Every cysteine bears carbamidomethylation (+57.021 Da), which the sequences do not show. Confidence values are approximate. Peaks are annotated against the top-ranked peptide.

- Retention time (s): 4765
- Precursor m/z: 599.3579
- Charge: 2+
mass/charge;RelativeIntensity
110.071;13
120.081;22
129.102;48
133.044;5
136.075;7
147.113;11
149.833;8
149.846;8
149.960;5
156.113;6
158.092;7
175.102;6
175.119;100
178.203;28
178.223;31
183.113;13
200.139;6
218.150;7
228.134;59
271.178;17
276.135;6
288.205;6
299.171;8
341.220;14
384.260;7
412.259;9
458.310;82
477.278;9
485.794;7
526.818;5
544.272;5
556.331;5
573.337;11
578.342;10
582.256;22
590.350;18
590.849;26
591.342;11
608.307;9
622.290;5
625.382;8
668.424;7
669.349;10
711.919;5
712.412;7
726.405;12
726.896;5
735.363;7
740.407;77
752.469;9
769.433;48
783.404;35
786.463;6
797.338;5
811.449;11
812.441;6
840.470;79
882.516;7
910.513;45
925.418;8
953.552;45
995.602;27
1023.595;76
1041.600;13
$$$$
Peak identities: 175.119 [y1 +R]; 288.205 [y2 +L]; 458.310 [y4 +AV]; 573.337 [y5 +D]; 786.463 [y7 +GR]; 485.794 [y9^2 +LA]; 228.134 [b3 +GAV]; 341.220 [b4 +L]; 412.259 [b5 +A]; 625.382 [b7 +GR]; 740.407 [b8 +D]; 811.449 [b9 +A]; 910.513 [b10 +V]; 1023.595 [b11 +L]; 158.092 [y1-17]; 271.178 [y2-17]; 712.412 [y6-17]; 769.433 [y7-17]; 840.470 [y8-17]; 953.552 [y9-17]; 477.278 [y9-17^2]; 526.818 [y10-17^2]; 200.139 [a3]; 384.260 [a5]; 882.516 [a10]; 995.602 [a11]; 590.350 [prec-18^2]; 590.849 [prec-17^2]
Best hit: GAVLAGRDAVLR, 0.99
Modified residues: none
Formula: C51H92N18O15
Monoisotopic mass: 1196.6990 Da
Explained intensity: 66%
Bonds covered: 8 of 11
Precursor neutral mass: 1196.701 Da
Specificity: one end was not made by the enzyme
Order not shown by the fragments: G1-V3, G6-R7

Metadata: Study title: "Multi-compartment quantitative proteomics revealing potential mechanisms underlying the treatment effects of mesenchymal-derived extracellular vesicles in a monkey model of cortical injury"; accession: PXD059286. Taxonomy: Macaca mulatta. High Select depletion of abundant plasma proteins, detergent-cocktail extraction, precipitation and on-pellet trypsin digestion (SEPOD); nano-LC on 65 cm CSH C18 column, 180 min gradient, Orbitrap Fusion Lumos DDA, 240k MS1, HCD MS2 in Orbitrap. The sample: material: depleted plasma; health: cortical injury of primary motor cortex; time: 14 days after injury (before second infusion). The digest was prepared with trypsin. The fragmentation method was HCD, and the measurements were made on Orbitrap Fusion Lumos.